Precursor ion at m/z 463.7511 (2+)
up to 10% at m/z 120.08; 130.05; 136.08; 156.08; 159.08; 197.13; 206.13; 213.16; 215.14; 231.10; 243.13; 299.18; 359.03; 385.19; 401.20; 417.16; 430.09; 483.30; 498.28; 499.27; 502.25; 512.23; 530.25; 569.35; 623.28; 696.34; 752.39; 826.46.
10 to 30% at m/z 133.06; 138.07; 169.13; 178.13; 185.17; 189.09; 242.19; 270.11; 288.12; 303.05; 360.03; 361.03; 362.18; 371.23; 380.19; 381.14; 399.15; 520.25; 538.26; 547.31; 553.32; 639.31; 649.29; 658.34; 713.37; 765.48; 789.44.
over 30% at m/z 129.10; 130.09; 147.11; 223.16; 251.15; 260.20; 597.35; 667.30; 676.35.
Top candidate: HLEGTELK
Confidence: high
Runners-up: none in contention
Chemical formula: C40H67N11O14
Precursor mass error: +0.8 ppm
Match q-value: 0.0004
Protein: Cell migration-inducing and hyaluronan-binding protein (CEMIP, Q8WUJ3)
Protein positions: 538-545
Neutral mass: 925.488 Da
Cleavage: one end was not made by the enzyme
Order not shown by the fragments: G4-T5
Peak annotations:
ion	m/z
y1-H2O+	129.10
y1-NH3+	130.09
y1+	147.11
GT internal	159.08
LE-CO internal	215.14
a2+	223.16
TE internal	231.10
y2-H2O+	242.19
LE internal	243.13
b2+	251.15
y2+	260.20
EGT-H2O internal	270.11
EGT internal	288.12
b3-H2O+	362.18
y3-H2O+	371.23
b3+	380.19
LEGT internal	401.20
EGTE internal	417.16
b5-H2O+	520.25
b5+	538.26
y5+	547.31
a6+	639.31
b6-H2O+	649.29
y6-H2O+	658.34
b6+	667.30
y6+	676.35
y7+	789.44

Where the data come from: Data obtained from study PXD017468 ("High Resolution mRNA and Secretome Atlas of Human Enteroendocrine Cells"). Origin (species): Homo sapiens. Human gut organoids were induced to form enteroendocrine cells by transient NEUROG3 expression to map the hormones and peptides these cells secrete. Conditioned media from forskolin-stimulated organoids were split by a 10 kDa filter, and the endogenous peptide filtrate was analysed by LC-MS. Ileal enteroendocrine organoid secretomes are compared with control organoids in triplicate. Digestion was done with trypsin. Which instrument and fragmentation? Q Exactive HF and HCD.